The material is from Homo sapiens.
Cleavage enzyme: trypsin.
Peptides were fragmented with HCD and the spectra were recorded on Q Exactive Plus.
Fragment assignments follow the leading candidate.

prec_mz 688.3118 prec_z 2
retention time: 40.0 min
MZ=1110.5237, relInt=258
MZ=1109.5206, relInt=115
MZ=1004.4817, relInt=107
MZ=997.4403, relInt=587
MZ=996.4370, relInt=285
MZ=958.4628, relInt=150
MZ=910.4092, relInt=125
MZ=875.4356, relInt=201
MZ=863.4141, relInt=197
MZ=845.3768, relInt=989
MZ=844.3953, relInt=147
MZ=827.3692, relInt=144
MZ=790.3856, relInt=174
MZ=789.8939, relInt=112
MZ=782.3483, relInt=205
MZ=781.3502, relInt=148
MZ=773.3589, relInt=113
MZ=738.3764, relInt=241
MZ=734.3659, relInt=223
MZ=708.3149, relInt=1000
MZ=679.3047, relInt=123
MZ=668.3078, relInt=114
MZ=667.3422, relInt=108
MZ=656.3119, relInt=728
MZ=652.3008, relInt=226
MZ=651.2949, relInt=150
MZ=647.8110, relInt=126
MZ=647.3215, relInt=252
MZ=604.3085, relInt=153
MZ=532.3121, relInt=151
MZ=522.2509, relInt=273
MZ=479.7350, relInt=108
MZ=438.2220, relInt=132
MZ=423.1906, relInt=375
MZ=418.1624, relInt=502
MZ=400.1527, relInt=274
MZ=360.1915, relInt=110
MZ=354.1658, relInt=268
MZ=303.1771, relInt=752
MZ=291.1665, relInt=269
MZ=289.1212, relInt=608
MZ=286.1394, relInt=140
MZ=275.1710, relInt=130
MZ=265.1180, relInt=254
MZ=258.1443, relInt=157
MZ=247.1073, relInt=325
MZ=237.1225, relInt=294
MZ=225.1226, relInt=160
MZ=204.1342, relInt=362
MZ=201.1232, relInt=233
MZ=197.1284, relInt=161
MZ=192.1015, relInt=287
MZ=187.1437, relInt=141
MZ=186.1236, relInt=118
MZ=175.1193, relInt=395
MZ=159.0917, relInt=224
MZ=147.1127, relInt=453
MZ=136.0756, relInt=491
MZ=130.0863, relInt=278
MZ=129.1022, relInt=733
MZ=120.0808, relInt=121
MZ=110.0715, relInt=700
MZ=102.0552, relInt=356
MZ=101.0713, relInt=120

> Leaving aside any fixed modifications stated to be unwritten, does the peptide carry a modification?
Yes, it has formylation on the N-terminus and oxidation on M2.

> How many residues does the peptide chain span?
Residue count: 13.

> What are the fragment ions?
102.0552 immonium E, 110.0715 immonium H, 129.1022 y_1-H2O+, 130.0863 y_1-NH3+, 147.1127 y_1+, 186.1236 y_2-H2O+, 204.1342 y_2+, 225.1226 b_2-CH4SO+, 289.1212 b_2+, 291.1665 y_3+, 354.1658 b_6-H2O++, 360.1915 y_4-H2O+, 400.1527 b_3-H2O+, 418.1624 b_3+, 423.1906 y_9++, 479.7350 y_10++, 522.2509 y_6+, 604.3085 b_5-CH4SO+, 651.2949 y_7+, 656.3119 prec-CH4SO++, 668.3078 b_5+, 679.3047 prec-H2O++, 708.3149 y_8+, 827.3692 y_9-H2O+, 845.3768 y_9+, 958.4628 y_10+

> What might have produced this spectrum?
  [Formyl]-LM[Oxidation]ELHGEGSSSGK - good, 90%

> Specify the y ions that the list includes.
y1, y2, y3, y6, y7, y8, y9 and y10.

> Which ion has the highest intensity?
Identity of m/z 708.3149: y_8+ - the last 8 residues (GEGSSSGK), charge 1+.

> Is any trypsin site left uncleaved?
No missed sites.

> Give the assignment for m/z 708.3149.
The m/z 708.3149 peak is y_8+, meaning the last 8 residues (GEGSSSGK), charge 1+.